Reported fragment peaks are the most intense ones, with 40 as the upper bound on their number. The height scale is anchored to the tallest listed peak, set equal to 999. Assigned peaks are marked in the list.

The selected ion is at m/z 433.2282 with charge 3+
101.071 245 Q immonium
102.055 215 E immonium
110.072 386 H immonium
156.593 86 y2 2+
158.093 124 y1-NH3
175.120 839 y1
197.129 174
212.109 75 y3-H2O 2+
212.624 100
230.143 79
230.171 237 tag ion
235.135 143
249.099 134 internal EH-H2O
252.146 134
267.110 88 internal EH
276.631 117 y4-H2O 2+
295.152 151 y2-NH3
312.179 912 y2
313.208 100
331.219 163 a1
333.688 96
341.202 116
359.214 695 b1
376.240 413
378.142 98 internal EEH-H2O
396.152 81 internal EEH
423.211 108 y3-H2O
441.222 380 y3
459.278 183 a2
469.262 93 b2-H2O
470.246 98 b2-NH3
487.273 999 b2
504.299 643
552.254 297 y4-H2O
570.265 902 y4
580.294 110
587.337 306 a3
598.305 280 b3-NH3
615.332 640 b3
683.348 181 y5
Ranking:
  (+229.16)-EQQIEEHR: 99%
Modifications: a TMT 6/10/11-plex tag on the N-terminus | Chemical formula: C51[13C]4H89N16[15N]O19 | Calculated mass: 1296.6625 Da | Mass error: +0.2 ppm | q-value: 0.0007 | Protein: Drebrin (DBN1, Q16643) | Residues: 229-236 | Measured neutral mass: 1296.663 Da | Order not fixed by the main ion series: none

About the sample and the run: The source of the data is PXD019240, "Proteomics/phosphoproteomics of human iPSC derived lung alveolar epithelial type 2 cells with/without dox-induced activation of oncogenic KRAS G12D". Material from Homo sapiens was analysed. Digestion protease: trypsin. For these measurements the instrument was Q Exactive HF-X. Charge deconvolution was applied to those fragments whose charge was readable.